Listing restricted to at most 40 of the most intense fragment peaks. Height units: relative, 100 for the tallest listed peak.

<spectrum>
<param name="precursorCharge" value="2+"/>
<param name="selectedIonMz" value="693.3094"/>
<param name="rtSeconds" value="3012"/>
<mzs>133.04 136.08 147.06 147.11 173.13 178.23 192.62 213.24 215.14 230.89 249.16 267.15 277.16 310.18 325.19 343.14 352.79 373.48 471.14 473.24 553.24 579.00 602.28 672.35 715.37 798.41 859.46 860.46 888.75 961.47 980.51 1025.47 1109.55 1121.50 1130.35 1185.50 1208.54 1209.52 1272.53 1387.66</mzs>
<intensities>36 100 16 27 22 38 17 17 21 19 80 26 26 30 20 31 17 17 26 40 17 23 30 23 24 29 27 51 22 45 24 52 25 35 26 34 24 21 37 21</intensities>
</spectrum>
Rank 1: LSC(cam)YM(ox)IEYYK
Assignment confidence: high
Backbone bonds with an ion: 8 of 9
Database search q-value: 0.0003
Taxon: Plasmodium berghei
Precursor neutral mass: 1384.604 Da
Labelled peaks:
* 133.04 = imm C(cam)
* 136.08 = imm Y
* 147.11 = y1
* 173.13 = a2
* 310.18 = y2
* 343.14 = b3-H2O
* 471.14 = internal C(cam)YM(ox)
* 473.24 = y3
* 553.24 = internal YM(ox)IE
* 602.28 = y4
* 715.37 = y5
* 798.41 = y6-CH4SO
* 961.47 = y7-CH4SO
* 1025.47 = y7
* 1121.50 = y8-CH4SO
* 1185.50 = y8
* 1208.54 = y9-CH4SO
* 1272.53 = y9

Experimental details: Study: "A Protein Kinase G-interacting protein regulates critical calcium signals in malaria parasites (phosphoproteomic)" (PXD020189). This one is from Plasmodium berghei ANKA. The peptides result from digestion with trypsin. The mass spectrometer was Orbitrap Fusion Lumos.